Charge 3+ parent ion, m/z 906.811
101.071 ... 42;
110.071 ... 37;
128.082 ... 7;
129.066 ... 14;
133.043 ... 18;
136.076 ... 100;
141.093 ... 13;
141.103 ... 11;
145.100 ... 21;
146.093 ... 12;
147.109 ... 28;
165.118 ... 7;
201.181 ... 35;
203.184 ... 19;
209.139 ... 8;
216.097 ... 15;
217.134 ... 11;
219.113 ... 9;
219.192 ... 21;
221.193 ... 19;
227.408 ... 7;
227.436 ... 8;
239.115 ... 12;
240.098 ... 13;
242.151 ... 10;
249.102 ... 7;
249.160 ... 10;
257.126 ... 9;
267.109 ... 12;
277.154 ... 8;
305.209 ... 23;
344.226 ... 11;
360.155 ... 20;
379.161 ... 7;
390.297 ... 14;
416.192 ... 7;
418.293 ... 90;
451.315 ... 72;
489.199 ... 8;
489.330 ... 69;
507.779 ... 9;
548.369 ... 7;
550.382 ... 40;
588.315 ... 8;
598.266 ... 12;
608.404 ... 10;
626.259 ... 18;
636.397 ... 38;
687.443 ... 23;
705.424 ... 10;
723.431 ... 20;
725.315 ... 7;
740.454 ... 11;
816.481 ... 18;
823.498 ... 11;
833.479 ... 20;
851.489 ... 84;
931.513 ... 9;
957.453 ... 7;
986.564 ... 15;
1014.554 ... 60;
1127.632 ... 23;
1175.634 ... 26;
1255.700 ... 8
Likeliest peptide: [iTRAQ8plex]-IAFSQYLQQC[Carbamidomethyl]PFDEHVK[iTRAQ8plex] (high)
Mods: an iTRAQ 8-plex tag on the N-terminus, carbamidomethylation on C10 and an iTRAQ 8-plex tag on K17 | Explained intensity: 72% | Observed mass: 2717.411 Da
Peak assignments: imm. Q = 101.071, imm. H = 110.071, imm. C(cam) = 133.043, imm. Y = 136.076, int SQ = 216.097, int AF = 219.113, int EH-CO = 239.115, int YL-CO = 249.160, int EH = 267.109, int YL = 277.154, whole tag = 305.209, y3²⁺ = 344.226, int PFD = 360.155, int SQY = 379.161, a1 = 390.297, b1 = 418.293, y1 = 451.315, int PFDE = 489.199, b2 = 489.330, y2 = 550.382, y7²⁺ = 588.315, a3 = 608.404, b3 = 636.397, y3 = 687.443, b4-H2O = 705.424, b4 = 723.431, y4 = 816.481, a5 = 823.498, b5-H2O = 833.479, b5 = 851.489, y5 = 931.513, b6 = 1014.554, b7 = 1127.632, y7 = 1175.634, b8 = 1255.700

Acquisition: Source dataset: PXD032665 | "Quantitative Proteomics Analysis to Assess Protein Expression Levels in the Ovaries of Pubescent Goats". Taxon: Capra hircus. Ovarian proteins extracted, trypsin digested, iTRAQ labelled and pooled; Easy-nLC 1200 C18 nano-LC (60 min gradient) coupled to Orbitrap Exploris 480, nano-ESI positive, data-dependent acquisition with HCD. Sample conditions: strain: Anhui white goat; material: ovary; itraq mix: prepubertal and pubertal ovaries. For digestion, trypsin was used.